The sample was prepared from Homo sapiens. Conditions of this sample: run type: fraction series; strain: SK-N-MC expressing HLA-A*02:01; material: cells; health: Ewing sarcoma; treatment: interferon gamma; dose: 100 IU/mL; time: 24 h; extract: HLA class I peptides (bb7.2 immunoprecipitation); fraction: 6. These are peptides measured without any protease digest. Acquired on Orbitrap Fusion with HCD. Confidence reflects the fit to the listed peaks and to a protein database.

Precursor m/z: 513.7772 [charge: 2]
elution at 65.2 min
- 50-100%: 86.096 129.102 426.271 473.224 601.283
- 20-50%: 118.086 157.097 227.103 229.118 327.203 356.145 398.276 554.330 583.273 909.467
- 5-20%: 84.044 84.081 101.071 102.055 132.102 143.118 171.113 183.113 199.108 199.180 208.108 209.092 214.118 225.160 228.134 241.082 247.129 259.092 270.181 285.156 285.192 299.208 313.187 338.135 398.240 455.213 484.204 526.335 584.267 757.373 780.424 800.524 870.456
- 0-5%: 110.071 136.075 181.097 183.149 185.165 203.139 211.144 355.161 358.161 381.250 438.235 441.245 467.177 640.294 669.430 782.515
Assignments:
118.086	y1 +V
247.129	y2 +E
473.224	y4 +PE
601.283	y5 +Q
757.373	y7 +GV
870.456	y8 +I
157.097	b2 +GV
270.181	b3 +I
327.203	b4 +G
426.271	b5 +V
554.330	b6 +Q
780.424	b8 +PE
909.467	b9 +E
229.118	y2-H2O
358.161	y3-H2O
455.213	y4-H2O
583.273	y5-H2O
129.102	a2
299.208	a4
398.276	a5
526.335	a6
143.118	internal-IG-CO
171.113	internal-IG
199.108	internal-PE-CO
209.092	internal-PE-H2O
227.103	internal-PE
228.134	internal-VQ
241.082	internal-EE-H2O
259.092	internal-EE
285.156	internal-GVQ
338.135	internal-PEE-H2O
355.161	internal-QPE
356.145	internal-PEE
398.240	internal-IGVQ
484.204	internal-QPEE
84.044	imm E-H2O
86.096	imm L/I
101.071	imm Q
102.055	imm E
Best hit: GVIGVQPEEV
Estimated confidence: 0.99
Modified residues: none
Formula: C45H75N11O16
Monoisotopic mass: 1025.5393 Da
Precursor mass error: +0.5 ppm
Protein: Deubiquitinating protein VCPIP1 (VCPIP1, Q96JH7)
Organism: Homo sapiens
Neutral mass: 1025.540 Da